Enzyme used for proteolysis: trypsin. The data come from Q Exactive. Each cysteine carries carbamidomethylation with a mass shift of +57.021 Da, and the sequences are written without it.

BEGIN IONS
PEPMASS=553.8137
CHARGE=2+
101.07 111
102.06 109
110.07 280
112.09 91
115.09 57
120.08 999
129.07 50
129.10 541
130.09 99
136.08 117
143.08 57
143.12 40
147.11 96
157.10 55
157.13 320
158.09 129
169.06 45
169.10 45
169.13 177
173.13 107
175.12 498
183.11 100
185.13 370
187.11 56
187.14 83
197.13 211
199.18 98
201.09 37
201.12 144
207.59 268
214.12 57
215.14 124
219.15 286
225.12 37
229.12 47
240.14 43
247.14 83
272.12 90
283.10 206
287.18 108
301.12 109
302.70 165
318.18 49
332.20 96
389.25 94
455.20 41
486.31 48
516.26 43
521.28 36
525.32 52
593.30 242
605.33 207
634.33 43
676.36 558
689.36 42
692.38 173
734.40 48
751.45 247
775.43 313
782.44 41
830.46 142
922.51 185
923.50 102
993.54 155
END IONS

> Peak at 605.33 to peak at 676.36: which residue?
It works out to 71.03, which fits alanine (A) (residue mass 71.04).

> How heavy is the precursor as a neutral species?
Subtract 1.00728 from the m/z and multiply the result by 2: 1105.613 Da.

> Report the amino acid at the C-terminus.
Arginine, written R.

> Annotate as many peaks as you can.
E immonium = 102.06, R-NH3 immonium = 112.09, F immonium = 120.08, a2 = 157.13, y1-NH3 = 158.09, y1 = 175.12, b2 = 185.13, internal LT-CO = 187.14, internal LT-H2O = 197.13, internal LT = 215.14, internal FV-CO = 219.15, internal FV = 247.14, internal AFV = 318.18, b3 = 332.20, y3 = 389.25, y5 = 605.33, y6 = 676.36, y7 = 775.43, y8 = 922.51, y9 = 993.54

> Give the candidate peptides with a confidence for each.
IAFVASELTR - secure, 99%

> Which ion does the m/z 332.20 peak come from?
m/z 332.20 is due to b3, that is, the first 3 residues (IAF), charge 1+.

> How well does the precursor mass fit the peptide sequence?
The calculated m/z comes out at 553.8139, for an error of -0.3 ppm.

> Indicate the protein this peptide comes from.
Sulfate adenylyltransferase (cys-11, Q7SE75), residues 458 to 467.

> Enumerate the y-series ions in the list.
y1, y3, y5, y6, y7, y8 and y9.